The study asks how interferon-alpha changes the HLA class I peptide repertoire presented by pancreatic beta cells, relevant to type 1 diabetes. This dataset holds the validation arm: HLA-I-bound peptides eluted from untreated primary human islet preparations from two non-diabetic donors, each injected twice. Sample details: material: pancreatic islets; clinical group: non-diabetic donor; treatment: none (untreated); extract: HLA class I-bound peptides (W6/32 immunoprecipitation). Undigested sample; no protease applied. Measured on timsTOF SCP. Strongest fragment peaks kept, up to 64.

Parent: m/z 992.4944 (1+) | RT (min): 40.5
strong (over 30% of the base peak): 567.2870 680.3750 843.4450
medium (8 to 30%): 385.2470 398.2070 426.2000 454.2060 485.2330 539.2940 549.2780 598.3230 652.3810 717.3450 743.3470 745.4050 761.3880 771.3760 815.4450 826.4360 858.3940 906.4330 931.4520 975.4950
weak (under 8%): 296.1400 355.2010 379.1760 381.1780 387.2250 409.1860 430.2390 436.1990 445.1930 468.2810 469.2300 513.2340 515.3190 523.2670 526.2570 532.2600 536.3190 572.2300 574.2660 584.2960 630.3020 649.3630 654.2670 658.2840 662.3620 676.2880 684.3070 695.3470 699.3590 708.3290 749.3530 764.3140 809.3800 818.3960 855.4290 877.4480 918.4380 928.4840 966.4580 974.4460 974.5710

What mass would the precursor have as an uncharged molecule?
Evaluating 1 × (m/z − 1.00728) gives 991.487 Da.

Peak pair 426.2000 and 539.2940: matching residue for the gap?
They sit 113.0940 apart, and that matches leucine or isoleucine (L/I) (residue mass 113.0841).

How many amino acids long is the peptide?
Length: 9 residues.

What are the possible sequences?
HGTTGILYM
Certainty: near certain
Also possible: none

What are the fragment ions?
| m/z | ion |
|---|---|
| 426.20 | y3 |
| 539.29 | y4 |
| 855.43 | y8 |
| 296.14 | b3 |
| 454.21 | b5 |
| 567.29 | b6 |
| 680.38 | b7 |
| 843.45 | b8 |
| 379.18 | b4-H2O |
| 436.20 | b5-H2O |
| 549.28 | b6-H2O |
| 662.36 | b7-H2O |
| 652.38 | a7 |
| 815.45 | a8 |
| 975.50 | precursor-NH3 |
| 385.25 | internal TGIL |

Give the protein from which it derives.
MAL-like protein (MALL, Q13021), residues 96 to 104.

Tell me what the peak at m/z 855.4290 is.
The peak at m/z 855.4290 is the ion y8, which here means the last 8 residues (GTTGILYM), charge 1+.

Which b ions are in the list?
b3, b5, b6, b7 and b8.